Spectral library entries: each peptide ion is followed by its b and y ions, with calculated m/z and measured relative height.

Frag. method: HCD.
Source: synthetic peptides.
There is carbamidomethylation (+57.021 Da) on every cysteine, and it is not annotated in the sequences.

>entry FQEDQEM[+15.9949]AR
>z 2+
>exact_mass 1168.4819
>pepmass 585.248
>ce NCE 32
n|Mass|height|assignment
1|175.119|6|y1
2|246.156|8|y2
3|276.134|58|b2
4|325.650|1|y5 2+
5|383.163|1|y6 2+
6|393.191|10|y3
7|405.177|6|b3
8|511.714|4|y8 2+
9|520.204|3|b4
10|522.234|15|y4
11|650.293|20|y5
12|765.320|33|y6
13|894.362|100|y7
14|924.340|1|b7
15|1022.421|5|y8
$$$$

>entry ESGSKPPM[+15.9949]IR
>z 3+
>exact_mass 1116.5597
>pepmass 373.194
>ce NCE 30
n|Mass|height|assignment
1|175.119|6|y1
2|217.082|1|b2
3|266.649|4|y4 2+
4|288.203|8|y2
5|315.176|51|y5 2+
6|379.223|15|y6 2+
7|422.739|3|y7 2+
8|435.238|5|y3
9|451.250|18|y8 2+
10|494.766|4|y9 2+
11|532.291|29|y4
12|629.344|100|y5
13|757.439|1|y6
$$$$

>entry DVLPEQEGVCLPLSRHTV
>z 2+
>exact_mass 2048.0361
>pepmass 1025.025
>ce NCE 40
n|Mass|height|assignment
1|110.071|11|imm(H)
2|215.103|60|b2
3|219.134|2|y2
4|328.187|5|b3
5|356.193|14|y3
6|512.294|9|y4
7|591.327|3|y10 2+
8|599.326|16|y5
9|712.410|6|y6
10|748.388|2|y13 2+
11|809.463|100|y7
12|847.433|1|b15 2+
13|861.436|3|y15 2+
14|868.405|2|b8
15|922.547|21|y8
16|1082.578|48|y9
17|1181.646|9|y10
18|1238.667|34|y11
19|1367.710|14|y12
20|1495.769|3|y13
$$$$

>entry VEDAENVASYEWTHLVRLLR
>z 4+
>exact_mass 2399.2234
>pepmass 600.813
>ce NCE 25
n|Mass|height|assignment
1|175.119|3|y1
2|229.118|24|b2
3|344.145|6|b3
4|385.274|1|y6 2+
5|398.580|1|y9 3+
6|415.182|5|b4
7|453.803|2|y7 2+
8|495.949|5|y11 3+
9|504.327|5|y8 2+
10|524.960|6|y12 3+
11|544.225|2|b5
12|548.639|8|y13 3+
13|581.662|2|y14 3+
14|597.367|19|y9 2+
15|619.676|3|y15 3+
16|658.268|19|b6
17|661.888|22|y10 2+
18|662.690|4|y16 3+
19|686.369|3|y17 3+
20|724.711|9|y18 3+
21|743.420|24|y11 2+
22|757.336|8|b7
23|767.726|4|y19 3+
24|786.936|77|y12 2+
25|822.454|100|y13 2+
26|871.989|16|y14 2+
27|929.010|17|y15 2+
28|993.531|7|y16 2+
29|1029.050|2|y17 2+
$$$$

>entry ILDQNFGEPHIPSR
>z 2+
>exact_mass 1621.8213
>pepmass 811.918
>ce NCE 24
n|Mass|height|assignment
1|175.119|3|y1
2|227.175|5|b2
3|262.151|2|y2
4|342.202|3|b3
5|359.204|100|y3
6|470.261|3|b4
7|472.288|8|y4
8|520.270|1|y9 2+
9|577.291|2|y10 2+
10|584.304|3|b5
11|609.347|2|y5
12|632.820|6|b11 2+
13|641.320|10|y11 2+
14|698.834|17|y12 2+
15|706.399|45|y6
16|731.372|4|b6
17|755.376|7|y13 2+
18|788.394|1|b7
19|835.442|4|y7
20|892.464|19|y8
21|917.436|7|b8
22|1014.489|1|b9
23|1039.532|9|y9
24|1151.548|11|b10
25|1153.575|7|y10
26|1264.632|32|b11
27|1281.633|2|y11
28|1396.660|5|y12
29|1448.717|1|b13
30|1509.745|1|y13
$$$$

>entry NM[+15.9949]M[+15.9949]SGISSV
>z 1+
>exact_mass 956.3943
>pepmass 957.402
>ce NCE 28
n|Mass|height|assignment
1|262.086|60|b2
2|409.121|51|b3
3|496.153|35|b4
4|553.174|66|b5
5|666.259|100|b6
6|696.323|24|y7
7|753.291|24|b7
$$$$

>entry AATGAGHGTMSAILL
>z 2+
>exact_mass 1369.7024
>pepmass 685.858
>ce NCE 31
n|Mass|height|assignment
1|132.102|14|y1
2|143.081|5|b2
3|244.129|3|b3
4|245.186|74|y2
5|358.270|1|y3
6|471.709|16|b11 2+
7|507.227|15|b12 2+
8|563.769|2|b13 2+
9|566.268|8|b7
10|623.290|4|b8
11|724.337|8|b9
12|855.378|12|b10
13|942.410|15|b11
14|1013.447|100|b12
15|1126.531|91|b13
16|1239.615|5|b14
$$$$

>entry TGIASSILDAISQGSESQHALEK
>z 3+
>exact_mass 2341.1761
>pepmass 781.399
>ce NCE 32
n|Mass|height|assignment
1|147.113|23|y1
2|159.076|33|b2
3|272.160|85|b3
4|276.155|30|y2
5|343.198|21|b4
6|389.239|37|y3
7|430.230|8|b5
8|460.277|22|y4
9|517.262|4|b6
10|543.265|4|y10 2+
11|597.336|31|y5
12|607.294|3|y11 2+
13|630.346|5|b7
14|650.810|28|y12 2+
15|707.352|12|y13 2+
16|725.394|10|y6
17|742.871|24|y14 2+
18|800.384|30|y15 2+
19|812.426|20|y7
20|856.926|33|y16 2+
21|858.457|5|b9
22|913.468|16|y17 2+
23|929.494|5|b10
24|941.469|12|y8
25|956.984|21|y18 2+
26|1000.500|25|y19 2+
27|1028.501|20|y9
28|1036.019|32|y20 2+
29|1085.522|76|y10
30|1213.581|20|y11
31|1300.613|100|y12
32|1413.697|25|y13
33|1484.734|13|y14
34|1599.761|15|y15
35|1712.845|6|y16
$$$$

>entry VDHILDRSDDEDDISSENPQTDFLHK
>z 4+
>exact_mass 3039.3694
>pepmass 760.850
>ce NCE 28
n|Mass|height|assignment
1|147.113|10|y1
2|284.172|12|y2
3|352.162|25|b3
4|397.256|4|y3
5|465.246|10|b4
6|493.259|60|y8 2+
7|544.324|10|y4
8|550.280|5|y9 2+
9|575.924|4|b15 3+
10|583.775|4|b10 2+
11|648.297|5|b11 2+
12|659.351|10|y5
13|705.810|10|b12 2+
14|760.399|32|y6
15|763.324|100|b13 2+
16|819.866|29|b14 2+
17|863.382|18|b15 2+
18|888.457|13|y7
19|906.898|4|b16 2+
20|971.419|7|b17 2+
21|985.510|46|y8
22|1028.441|9|b18 2+
23|1099.553|7|y9
24|1174.517|5|y20 2+
25|1525.640|9|b13
$$$$